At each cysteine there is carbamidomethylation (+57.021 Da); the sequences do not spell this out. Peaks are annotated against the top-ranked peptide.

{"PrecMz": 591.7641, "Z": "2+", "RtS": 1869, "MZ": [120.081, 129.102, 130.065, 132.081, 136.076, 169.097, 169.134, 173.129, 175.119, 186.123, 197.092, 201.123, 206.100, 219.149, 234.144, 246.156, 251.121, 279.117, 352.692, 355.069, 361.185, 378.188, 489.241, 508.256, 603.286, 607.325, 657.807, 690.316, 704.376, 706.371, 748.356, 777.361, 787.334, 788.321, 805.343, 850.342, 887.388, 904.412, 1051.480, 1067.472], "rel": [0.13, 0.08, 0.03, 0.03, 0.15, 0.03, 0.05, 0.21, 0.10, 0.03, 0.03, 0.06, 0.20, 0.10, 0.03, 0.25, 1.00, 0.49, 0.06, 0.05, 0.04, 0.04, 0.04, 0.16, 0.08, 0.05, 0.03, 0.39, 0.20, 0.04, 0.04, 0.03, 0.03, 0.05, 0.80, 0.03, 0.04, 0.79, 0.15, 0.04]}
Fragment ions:
175.12: y1+
246.16: y2+
361.19: y3+
489.24: y4+
603.29: y5+
690.32: y6+
805.34: y7+
904.41: y8+
1051.48: y9+
279.12: b2+
378.19: b3+
787.33: y7-H2O+
788.32: y7-NH3+
887.39: y8-NH3+
251.12: a2+
120.08: imm(F)
Best match: MFVDSNQDAR (secure)
PTMs: none
Intensity explained: 72%
Precursor neutral mass: 1181.514 Da

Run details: Material from Homo sapiens was analysed. Fragmentation mode: HCD.